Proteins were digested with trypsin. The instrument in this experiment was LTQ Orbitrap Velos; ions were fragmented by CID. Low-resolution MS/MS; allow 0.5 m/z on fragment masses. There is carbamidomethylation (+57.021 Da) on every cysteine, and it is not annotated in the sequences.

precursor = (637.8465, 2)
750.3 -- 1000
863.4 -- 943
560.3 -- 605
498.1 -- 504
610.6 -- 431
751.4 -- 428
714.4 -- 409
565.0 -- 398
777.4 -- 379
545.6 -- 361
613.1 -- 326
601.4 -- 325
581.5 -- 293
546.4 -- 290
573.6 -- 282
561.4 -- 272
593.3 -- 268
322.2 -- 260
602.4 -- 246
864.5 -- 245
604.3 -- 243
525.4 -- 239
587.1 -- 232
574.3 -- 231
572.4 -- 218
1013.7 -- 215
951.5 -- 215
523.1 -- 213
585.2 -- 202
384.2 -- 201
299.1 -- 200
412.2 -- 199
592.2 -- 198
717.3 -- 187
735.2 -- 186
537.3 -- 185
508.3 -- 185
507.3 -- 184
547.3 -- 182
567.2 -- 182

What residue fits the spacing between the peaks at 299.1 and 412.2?
The gap is 113.1, which matches leucine or isoleucine (L/I), residue mass 113.1.

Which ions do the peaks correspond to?
y4 at 498.1, y5 +D at 613.1, y6 +H at 750.3, y7 +L at 863.4, y9^2 +NI at 545.6, y10^2 +A at 581.5, b3 +LAN at 299.1, b4 +I at 412.2, b5 +L at 525.4, b7 +HD at 777.4, b9 +VH at 1013.7, b10^2 +D at 565.0, b5-NH3 at 508.3, a4 at 384.2, b5-H2O or b9^2 at 507.3, y6 isotope at 751.4, y7 isotope at 864.5

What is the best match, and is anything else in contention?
{"LANILHDVHDK": "99%"}

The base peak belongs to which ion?
m/z 750.3: y6, the last 6 residues (HDVHDK), charge 1+.

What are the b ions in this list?
b3, b4, b5, b7, b9 and b10.